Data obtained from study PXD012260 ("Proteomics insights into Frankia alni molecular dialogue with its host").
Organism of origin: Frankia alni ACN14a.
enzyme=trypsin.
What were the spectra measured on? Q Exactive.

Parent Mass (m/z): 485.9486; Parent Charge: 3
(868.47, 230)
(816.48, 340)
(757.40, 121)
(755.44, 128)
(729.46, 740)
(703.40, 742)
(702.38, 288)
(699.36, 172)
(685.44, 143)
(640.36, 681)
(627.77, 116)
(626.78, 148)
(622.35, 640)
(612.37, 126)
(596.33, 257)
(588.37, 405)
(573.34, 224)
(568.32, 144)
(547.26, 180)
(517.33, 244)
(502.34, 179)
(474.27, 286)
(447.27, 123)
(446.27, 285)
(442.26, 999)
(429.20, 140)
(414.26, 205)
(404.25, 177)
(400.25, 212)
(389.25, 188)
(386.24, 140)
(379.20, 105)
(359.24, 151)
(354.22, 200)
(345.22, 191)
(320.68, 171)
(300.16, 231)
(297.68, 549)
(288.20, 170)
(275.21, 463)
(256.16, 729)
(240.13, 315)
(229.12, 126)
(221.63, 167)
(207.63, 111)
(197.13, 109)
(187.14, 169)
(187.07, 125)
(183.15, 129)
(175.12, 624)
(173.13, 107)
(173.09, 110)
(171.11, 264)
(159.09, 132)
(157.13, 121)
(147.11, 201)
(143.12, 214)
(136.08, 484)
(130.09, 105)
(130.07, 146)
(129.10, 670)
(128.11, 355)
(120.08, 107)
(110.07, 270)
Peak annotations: 147.11: y1 +K; 275.21: y2 +K; 404.25: y3 +E; 517.33: y4 +L; 588.37: y5 +A; 703.40: y6 +D; 816.48: y7 +L; 442.26: b3 +RVW; 221.63: b3++; 640.36: b5 +PT; 320.68: b5++; 868.47: b7 +LD; 129.10: y1-H2O; 130.09: y1-NH3; 386.24: y3-H2O; 120.08: b2-NH3++; 622.35: b5-H2O; 414.26: a3; 300.16: int LDA; 429.20: int DALE; 159.09: imm(W)
First choice: RVWPTLDALEKK, confident
Precursor mass error: -0.4 ppm
Backbone bonds with an ion: 8 of 11
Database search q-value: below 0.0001
Precursor neutral mass: 1454.824 Da